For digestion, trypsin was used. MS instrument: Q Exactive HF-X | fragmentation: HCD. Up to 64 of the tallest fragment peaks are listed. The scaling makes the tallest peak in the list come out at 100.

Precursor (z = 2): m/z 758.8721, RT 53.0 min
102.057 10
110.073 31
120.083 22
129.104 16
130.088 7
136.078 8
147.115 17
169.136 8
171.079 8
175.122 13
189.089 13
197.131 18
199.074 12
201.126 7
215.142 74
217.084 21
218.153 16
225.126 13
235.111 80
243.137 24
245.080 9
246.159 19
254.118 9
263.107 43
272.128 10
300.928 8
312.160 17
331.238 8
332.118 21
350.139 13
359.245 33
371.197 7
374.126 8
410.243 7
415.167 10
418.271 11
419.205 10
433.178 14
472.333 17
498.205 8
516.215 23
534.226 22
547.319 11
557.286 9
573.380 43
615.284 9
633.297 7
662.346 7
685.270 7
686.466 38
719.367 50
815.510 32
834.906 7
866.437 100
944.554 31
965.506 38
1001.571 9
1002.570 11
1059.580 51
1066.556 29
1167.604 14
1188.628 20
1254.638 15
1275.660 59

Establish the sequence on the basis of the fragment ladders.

With m/z 758.8721 and charge 2+, the precursor has a neutral mass of 1515.730 Da.

Stepping through the y ions from the C-terminus, beginning from water plus a proton (19.018):
y1 147.115: +128.097 = K
y2 218.153: +71.038 = A
y3 331.238: +113.085 = L/I
y4 418.271: +87.033 = S
y5 547.319: +129.048 = E
y6 662.346: +115.027 = D
y7 719.367: +57.021 = G
y8 866.437: +147.070 = F
y9 965.506: +99.069 = V
y10 1066.556: +101.050 = T
y11 1167.604: +101.048 = T
y12 1254.638: +87.034 = S
From the end of the y ladder to the whole peptide (MH+): 262.10 = a gap that could be D + F, or M + M

Take a proton (1.007) as the start and read the b series from the N-terminus:
b2 263.107: +262.100 = a gap that could be D + F, or M + M
b3 350.139: +87.032 = S

Result: <gap 262.100>STTVFGDESLAK, incomplete where a mass is shown. L stands for leucine or isoleucine, which have the same mass.

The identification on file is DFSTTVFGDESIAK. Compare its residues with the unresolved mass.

Gap 262.100 -> DF (262.095)
Calculated mass 1515.709 Da; observed 1515.730 Da.

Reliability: 99%
Interpreted peaks: 102.057 [E immonium], 120.083 [F immonium], 129.104 [y1-H2O], 130.088 [y1-NH3], 147.115 [y1], 171.079 [internal ST-H2O], 189.089 [internal ST], 199.074 [internal ES-H2O], 201.126 [y2-NH3], 217.084 [internal ES], 218.153 [y2], 235.111 [a2], 245.080 [internal DE], 263.107 [b2], 331.238 [y3], 350.139 [b3], 418.271 [y4], 433.178 [b4-H2O], 534.226 [b5-H2O], 547.319 [y5], 633.297 [b6-H2O], 662.346 [y6], 719.367 [y7], 866.437 [y8], 965.506 [y9], 1066.556 [y10], 1167.604 [y11], 1254.638 [y12]
Likely co-fragmented peptide: ELSEDEELTILAR, 2+, precursor 759.40. Ions: 175.122 [y1], 243.137 [b2], 246.159 [y2], 359.245 [y3], 472.333 [y4], 573.380 [y5], 686.466 [y6], 815.510 [y7], 944.554 [y8], 1059.580 [y9], 1188.628 [y10], 1275.660 [y11]